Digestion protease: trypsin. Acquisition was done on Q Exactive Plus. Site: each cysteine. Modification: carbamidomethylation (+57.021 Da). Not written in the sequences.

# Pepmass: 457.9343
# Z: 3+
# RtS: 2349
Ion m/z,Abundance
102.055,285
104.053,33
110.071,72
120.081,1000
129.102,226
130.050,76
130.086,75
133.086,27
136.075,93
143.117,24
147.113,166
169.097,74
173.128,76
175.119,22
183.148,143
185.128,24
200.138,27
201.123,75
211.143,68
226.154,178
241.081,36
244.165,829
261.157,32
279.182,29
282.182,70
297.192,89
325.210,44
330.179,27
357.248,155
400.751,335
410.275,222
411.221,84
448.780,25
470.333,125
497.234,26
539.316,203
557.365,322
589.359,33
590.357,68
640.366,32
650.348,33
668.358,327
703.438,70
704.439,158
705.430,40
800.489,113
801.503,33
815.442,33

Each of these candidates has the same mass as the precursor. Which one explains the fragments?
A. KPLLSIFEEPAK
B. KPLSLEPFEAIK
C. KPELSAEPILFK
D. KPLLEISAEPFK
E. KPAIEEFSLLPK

E fits best. Matched b and y ions: 2 for A, 2 for B, 2 for C, 2 for D and 12 for E.

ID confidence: 0.99
Ion assignments: {"y1": 147.113, "y2": 244.165, "y3": 357.248, "y4": 470.333, "y5": 557.365, "y5^2": 279.182, "y6": 704.439, "b2": 226.154, "b3": 297.192, "b4": 410.275, "b5": 539.316, "b6": 668.358, "y1-18": 129.102, "y1-17": 130.086, "b5-18^2": 261.157, "b6-18": 650.348, "a6": 640.366, "PA internal": 169.097, "SL-28 internal": 173.128, "LP-28 internal": 183.148, "AI internal": 185.128, "SL internal": 201.123, "LP internal": 211.143, "PAI internal": 282.182, "PAIE internal": 411.221, "imm. E": 102.055, "imm. F": 120.081}